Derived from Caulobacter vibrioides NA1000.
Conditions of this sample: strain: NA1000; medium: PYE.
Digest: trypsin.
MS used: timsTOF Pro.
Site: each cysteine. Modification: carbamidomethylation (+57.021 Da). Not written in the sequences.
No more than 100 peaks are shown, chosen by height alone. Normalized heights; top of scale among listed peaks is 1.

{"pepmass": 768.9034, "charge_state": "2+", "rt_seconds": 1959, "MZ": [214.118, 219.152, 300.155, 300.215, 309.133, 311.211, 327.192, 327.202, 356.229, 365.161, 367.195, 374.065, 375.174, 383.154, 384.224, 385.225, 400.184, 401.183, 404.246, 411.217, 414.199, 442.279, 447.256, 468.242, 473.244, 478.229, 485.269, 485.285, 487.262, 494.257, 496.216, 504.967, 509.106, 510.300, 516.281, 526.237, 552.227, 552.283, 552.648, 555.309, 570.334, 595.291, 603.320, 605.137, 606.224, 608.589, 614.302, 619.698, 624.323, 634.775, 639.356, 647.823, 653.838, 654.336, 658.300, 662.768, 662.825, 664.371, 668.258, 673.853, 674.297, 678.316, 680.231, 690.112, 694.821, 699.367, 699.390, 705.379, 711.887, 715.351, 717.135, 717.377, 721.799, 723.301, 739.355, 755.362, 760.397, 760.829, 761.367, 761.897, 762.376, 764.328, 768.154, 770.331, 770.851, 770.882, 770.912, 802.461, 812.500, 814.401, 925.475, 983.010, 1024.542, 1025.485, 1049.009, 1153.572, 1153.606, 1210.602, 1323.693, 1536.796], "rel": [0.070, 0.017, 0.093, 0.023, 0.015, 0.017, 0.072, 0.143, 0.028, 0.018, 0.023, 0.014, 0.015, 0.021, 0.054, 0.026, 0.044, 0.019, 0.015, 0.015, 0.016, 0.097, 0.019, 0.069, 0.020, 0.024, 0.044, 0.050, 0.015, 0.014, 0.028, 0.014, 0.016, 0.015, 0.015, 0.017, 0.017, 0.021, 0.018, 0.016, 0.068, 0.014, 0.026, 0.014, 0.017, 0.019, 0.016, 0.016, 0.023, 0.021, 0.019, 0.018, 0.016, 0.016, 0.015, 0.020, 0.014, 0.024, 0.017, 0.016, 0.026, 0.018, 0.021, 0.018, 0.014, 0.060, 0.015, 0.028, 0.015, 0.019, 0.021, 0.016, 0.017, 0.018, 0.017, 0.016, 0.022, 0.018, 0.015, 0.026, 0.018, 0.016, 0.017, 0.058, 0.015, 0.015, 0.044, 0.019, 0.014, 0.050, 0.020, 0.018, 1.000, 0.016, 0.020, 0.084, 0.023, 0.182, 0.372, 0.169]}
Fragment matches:
442.279  y4
570.334  y5
699.367  y6
814.401  y7
1024.542  y9
1153.572  y10
1210.602  y11
1323.693  y12
711.887  y13²⁺
214.118  b2
327.202  b3
384.224  b4
653.838  y12-NH3²⁺
367.195  b4-NH3
705.379  b7-H2O
356.229  a4
760.397  p-NH3²⁺
1536.796  p
300.155  internal IGE
385.225  b4 iso1
654.336  y12-NH3²⁺ iso1
First choice: NVIGEPIDEQGPIR (firm)
Molecular formula: C66H109N19O23
Theoretical neutral mass: 1535.7944 Da
Error: -1.4 ppm
Bond coverage: 9 of 13
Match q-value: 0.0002
Protein's organism: Caulobacter vibrioides
Observed mass: 1535.792 Da